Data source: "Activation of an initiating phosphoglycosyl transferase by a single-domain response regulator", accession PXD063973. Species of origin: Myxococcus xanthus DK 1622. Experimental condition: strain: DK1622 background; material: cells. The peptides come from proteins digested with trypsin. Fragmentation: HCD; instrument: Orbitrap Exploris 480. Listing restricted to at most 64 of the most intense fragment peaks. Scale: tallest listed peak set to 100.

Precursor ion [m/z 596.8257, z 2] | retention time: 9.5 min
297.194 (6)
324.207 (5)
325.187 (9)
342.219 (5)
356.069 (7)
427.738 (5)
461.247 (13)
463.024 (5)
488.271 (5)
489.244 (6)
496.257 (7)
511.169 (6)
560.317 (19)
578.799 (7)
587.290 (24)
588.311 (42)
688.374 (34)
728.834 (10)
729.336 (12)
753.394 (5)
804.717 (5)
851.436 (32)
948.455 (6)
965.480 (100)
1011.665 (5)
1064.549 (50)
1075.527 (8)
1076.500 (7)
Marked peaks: {"b3-18": 324.207, "b3-17": 325.187, "y4": 461.247, "y5": 560.317, "prec-17(2+)": 588.311, "y6": 688.374, "y7": 851.436, "y8-17": 948.455, "y8": 965.480, "y9": 1064.549}
Proposed peptide: KVNYQVTNAR (near certain, 99%)
Modifications: none
Chemical formula: C51H85N17O16
Calculated monoisotopic mass: 1191.6360 Da
Precursor mass error: +0.7 ppm
Share of listed intensity explained: 69%
Bond coverage: 6 of 9
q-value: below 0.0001
Protein: DNA-directed RNA polymerase subunit alpha (rpoA, Q1D748)
Position in protein: 185-194
Residues whose order the peaks leave open: T7-R10